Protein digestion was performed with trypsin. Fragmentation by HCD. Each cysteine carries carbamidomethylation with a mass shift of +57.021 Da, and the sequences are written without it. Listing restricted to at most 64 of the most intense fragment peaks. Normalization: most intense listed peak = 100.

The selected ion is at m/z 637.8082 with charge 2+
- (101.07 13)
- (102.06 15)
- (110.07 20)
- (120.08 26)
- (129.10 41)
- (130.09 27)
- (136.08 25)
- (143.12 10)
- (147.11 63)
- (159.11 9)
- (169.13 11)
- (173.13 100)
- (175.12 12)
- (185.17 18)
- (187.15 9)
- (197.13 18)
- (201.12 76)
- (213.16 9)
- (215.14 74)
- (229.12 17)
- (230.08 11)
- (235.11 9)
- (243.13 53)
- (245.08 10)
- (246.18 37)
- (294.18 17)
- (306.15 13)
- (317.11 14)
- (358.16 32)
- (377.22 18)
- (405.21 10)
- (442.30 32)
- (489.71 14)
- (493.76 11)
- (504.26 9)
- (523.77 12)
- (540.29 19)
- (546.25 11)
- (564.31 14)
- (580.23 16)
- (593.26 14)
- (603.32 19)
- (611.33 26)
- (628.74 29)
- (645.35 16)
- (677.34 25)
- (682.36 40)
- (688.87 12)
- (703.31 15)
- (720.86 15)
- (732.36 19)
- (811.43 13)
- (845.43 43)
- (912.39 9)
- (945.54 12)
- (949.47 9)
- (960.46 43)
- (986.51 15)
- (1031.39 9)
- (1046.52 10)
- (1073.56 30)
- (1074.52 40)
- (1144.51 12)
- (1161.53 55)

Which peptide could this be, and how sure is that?
ISNDYAAYMVK - 0.99

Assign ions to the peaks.
y1+ at 147.11, y2+ at 246.18, y3+ at 377.22, y4+ at 540.29, y5+ at 611.33, y6+ at 682.36, y7+ at 845.43, y8+ at 960.46, y9+ at 1074.52, y10+ at 1161.53, b2+ at 201.12, b5+ at 593.26, y1-H2O+ at 129.10, y1-NH3+ at 130.09, y10-NH3+ at 1144.51, a2+ at 173.13, internal-ND at 230.08, internal-YA at 235.11, internal-YAA at 306.15, internal-SND at 317.11, immonium Y at 136.08

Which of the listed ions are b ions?
b2 and b5.